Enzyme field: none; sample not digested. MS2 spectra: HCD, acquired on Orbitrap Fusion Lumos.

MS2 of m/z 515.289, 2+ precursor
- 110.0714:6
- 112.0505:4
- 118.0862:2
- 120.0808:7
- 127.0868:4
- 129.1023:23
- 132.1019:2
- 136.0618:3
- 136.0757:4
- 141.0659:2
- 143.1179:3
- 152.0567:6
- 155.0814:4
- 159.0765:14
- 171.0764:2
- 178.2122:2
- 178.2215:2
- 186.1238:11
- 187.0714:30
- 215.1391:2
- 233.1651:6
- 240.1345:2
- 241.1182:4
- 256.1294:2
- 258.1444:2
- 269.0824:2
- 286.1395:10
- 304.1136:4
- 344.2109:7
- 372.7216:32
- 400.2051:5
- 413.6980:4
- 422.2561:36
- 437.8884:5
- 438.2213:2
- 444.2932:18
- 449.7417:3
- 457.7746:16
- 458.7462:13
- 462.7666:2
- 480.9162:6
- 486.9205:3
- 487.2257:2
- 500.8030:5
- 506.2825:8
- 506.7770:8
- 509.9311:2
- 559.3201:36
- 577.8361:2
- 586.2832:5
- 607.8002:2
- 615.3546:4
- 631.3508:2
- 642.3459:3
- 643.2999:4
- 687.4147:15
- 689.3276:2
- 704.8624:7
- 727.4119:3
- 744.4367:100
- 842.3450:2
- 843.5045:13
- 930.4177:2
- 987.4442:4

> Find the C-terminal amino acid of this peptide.
L/I, that is, leucine or isoleucine.

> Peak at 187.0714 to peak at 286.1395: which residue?
Subtraction gives 99.0681, which matches the residue mass of valine (V) (99.0684).

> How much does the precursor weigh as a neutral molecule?
1028.563 Da, found by subtracting 1.00728 from the m/z and multiplying the difference by 2.

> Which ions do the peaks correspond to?
132.1019: y1
159.0765: a2
186.1238: int(GK)
187.0714: b2
258.1444: a3
286.1395: b3
344.2109: y6^2
372.7216: y7^2
400.2051: b8^2
422.2561: y8^2
444.2932: y4
449.7417: b9^2
457.7746: y9^2
506.2825: precursor-18^2
506.7770: precursor-17^2
559.3201: y5
586.2832: b6
643.2999: b7
687.4147: y6
727.4119: y7-17
744.4367: y7
843.5045: y8

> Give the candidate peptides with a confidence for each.
- DAVGKDGRVI	confident

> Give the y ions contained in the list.
y1, y4, y5, y6, y7, y8 and y9.

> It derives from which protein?
Carbamoyl-phosphate synthase [ammonia], mitochondrial (CPS1, P31327), residues 1179 to 1188.

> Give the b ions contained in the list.
b2, b3, b6, b7, b8 and b9.